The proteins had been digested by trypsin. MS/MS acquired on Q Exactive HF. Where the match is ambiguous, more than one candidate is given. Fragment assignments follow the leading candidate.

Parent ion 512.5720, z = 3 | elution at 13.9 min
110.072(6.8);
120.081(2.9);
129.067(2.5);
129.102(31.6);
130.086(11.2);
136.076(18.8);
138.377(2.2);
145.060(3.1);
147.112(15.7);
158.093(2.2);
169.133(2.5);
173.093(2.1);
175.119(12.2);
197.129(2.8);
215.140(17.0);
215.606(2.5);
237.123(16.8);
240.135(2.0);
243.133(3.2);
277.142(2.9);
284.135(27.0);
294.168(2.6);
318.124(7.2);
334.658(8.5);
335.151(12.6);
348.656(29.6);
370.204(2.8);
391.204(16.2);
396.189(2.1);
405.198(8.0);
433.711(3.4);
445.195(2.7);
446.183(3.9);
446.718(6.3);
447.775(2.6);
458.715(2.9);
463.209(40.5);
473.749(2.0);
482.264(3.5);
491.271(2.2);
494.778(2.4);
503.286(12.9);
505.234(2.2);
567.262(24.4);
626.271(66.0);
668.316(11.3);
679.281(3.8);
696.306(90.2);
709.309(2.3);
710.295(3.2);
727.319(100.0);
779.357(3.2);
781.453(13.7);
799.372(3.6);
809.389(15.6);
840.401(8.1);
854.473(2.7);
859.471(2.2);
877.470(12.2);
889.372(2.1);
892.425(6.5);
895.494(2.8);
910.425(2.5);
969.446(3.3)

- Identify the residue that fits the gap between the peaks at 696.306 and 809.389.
  They sit 113.083 apart, and that matches leucine or isoleucine (L/I) (residue mass 113.084).

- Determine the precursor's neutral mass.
  Result 1534.694 Da; calc: (m/z − 1.00728) × 3.

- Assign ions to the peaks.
  y1: 175.119
y2: 335.151
y3: 463.209
y4: 626.271
y5: 727.319
y6: 840.401
y7: 969.446
b2: 294.168
b5: 567.262
b5++: 284.135
b6: 696.306
b6++: 348.656
b7: 809.389
b7++: 405.198
y1-NH3: 158.093
y2-NH3: 318.124
y3-H2O: 445.195
y3-NH3: 446.183
y5-H2O: 709.309
y5-NH3: 710.295
b2-NH3: 277.142
b6-NH3: 679.281
b7-H2O++: 396.189
b8-H2O: 892.425
b8-H2O++: 446.718
internal IT-H2O: 197.129
internal IT: 215.140
internal EI: 243.133
Imm-H: 110.072
Imm-Y: 136.076

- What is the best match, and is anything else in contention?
  HRTGDEITYQC(+57.02)R [0.99]